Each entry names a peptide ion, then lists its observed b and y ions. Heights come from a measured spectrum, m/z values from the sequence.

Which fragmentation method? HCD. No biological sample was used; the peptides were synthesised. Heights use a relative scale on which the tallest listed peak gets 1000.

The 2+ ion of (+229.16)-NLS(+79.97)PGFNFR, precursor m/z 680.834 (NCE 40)
  175.119/700 = y1
  322.187/160 = y2
  344.213/860 = b1
  436.230/100 = y3
  457.297/280 = b2
  583.299/90 = y4
  721.348/40 = b4
  737.373/1000 = y6
  778.370/20 = b5

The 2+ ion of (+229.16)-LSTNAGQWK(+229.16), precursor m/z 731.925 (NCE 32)
  343.254/1000 = b1
  376.276/870 = y1
  430.286/470 = b2
  531.334/270 = b3
  562.355/810 = y2
  645.377/530 = b4
  690.414/160 = y3
  716.414/440 = b5
  747.435/640 = y4
  773.435/280 = b6
  818.472/400 = y5
  901.494/680 = b7
  932.515/340 = y6
  1033.563/280 = y7
  1087.573/280 = b8
  1120.595/830 = y8

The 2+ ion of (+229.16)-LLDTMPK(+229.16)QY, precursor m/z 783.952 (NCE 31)
  343.254/385 = b1
  456.338/231 = b2
  571.365/769 = b3
  629.386/231 = b7^2
  672.413/308 = b4
  693.415/461 = b8^2
  764.450/1000 = y4
  803.453/539 = b5
  895.491/154 = y5
  996.539/692 = y6
  1111.566/308 = y7
  1224.650/385 = y8

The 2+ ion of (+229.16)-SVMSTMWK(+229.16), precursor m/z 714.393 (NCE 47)
  317.202/1000 = b1
  376.276/370 = y1
  416.271/500 = b2
  547.311/260 = b3
  562.355/180 = y2
  634.343/210 = b4
  693.396/40 = y3
  735.391/120 = b5
  794.443/20 = y4
  866.431/20 = b6
  881.475/20 = y5

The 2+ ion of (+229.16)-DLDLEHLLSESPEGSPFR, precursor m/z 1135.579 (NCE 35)
  175.119/130 = y1
  345.197/370 = b1
  419.240/110 = y3
  458.281/130 = b2
  506.272/30 = y4
  563.294/400 = y5
  573.308/1000 = b3
  686.392/220 = b4
  741.388/40 = b11^2
  789.389/180 = y7
  815.435/620 = b5
  876.421/340 = y8
  952.494/460 = b6
  1005.464/80 = y9
  1048.523/40 = b17^2
  1065.578/270 = b7
  1092.496/330 = y10
  1178.662/160 = b8
  1205.580/360 = y11
  1318.664/200 = y12
  1394.736/80 = b10
  1455.723/250 = y13
  1481.769/40 = b11
  1584.765/110 = y14
  1697.849/140 = y15
  1925.960/60 = y17

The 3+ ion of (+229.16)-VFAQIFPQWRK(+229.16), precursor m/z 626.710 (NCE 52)
  329.239/990 = b1
  376.276/680 = y1
  472.287/30 = y5^2
  476.307/1000 = b2
  532.377/30 = y2
  547.344/810 = b3
  675.403/670 = b4
  718.456/30 = y3
  788.487/100 = b5
  943.568/100 = y5
  1090.636/30 = y6

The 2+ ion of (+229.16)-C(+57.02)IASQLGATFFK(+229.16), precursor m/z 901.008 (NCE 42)
  376.276/430 = y1
  390.201/1000 = b1
  503.285/380 = b2
  523.344/250 = y2
  574.322/370 = b3
  661.354/220 = b4
  670.413/140 = y3
  771.460/120 = y4
  789.413/240 = b5
  842.497/50 = y5
  899.519/150 = y6
  902.497/80 = b6
  959.518/100 = b7
  1012.603/60 = y7
  1030.555/60 = b8
  1131.603/30 = b9
  1140.661/20 = y8
  1227.693/20 = y9
  1298.731/20 = y10

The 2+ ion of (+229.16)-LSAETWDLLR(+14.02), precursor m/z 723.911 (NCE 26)
  189.135/540 = y1
  302.219/30 = y2
  343.254/440 = b1
  415.303/1000 = y3
  430.286/130 = b2
  501.323/80 = b3
  530.330/40 = y4
  630.366/190 = b4
  716.409/80 = y5
  731.414/90 = b5
  817.457/80 = y6
  917.493/10 = b6
  946.499/30 = y7
  1017.536/30 = y8
  1032.520/380 = b7
  1104.568/170 = y9
  1258.688/110 = b9

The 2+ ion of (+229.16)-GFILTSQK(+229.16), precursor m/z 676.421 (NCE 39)
  287.192/440 = b1
  376.276/580 = y1
  434.260/1000 = b2
  504.334/250 = y2
  547.344/840 = b3
  591.366/510 = y3
  660.428/600 = b4
  692.414/600 = y4
  761.476/300 = b5
  805.498/440 = y5
  848.508/110 = b6
  918.582/170 = y6
  976.567/90 = b7
  1065.651/70 = y7

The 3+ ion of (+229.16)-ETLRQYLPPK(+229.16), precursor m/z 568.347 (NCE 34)
  237.168/30 = y2^2
  285.694/350 = y3^2
  342.236/10 = y4^2
  359.213/80 = b1
  365.226/320 = b4^2
  376.276/380 = y1
  429.256/100 = b5^2
  460.260/60 = b2
  473.328/380 = y2
  510.787/240 = b6^2
  565.848/20 = y7^2
  567.329/580 = b7^2
  570.381/1000 = y3
  573.345/110 = b3
  615.856/150 = b8^2
  622.390/30 = y8^2
  664.382/20 = b9^2
  672.914/100 = y9^2
  683.465/80 = y4
  729.446/20 = b4
  846.529/20 = y5
  857.504/10 = b5
  974.587/30 = y6
  1020.568/20 = b6
  1133.652/100 = b7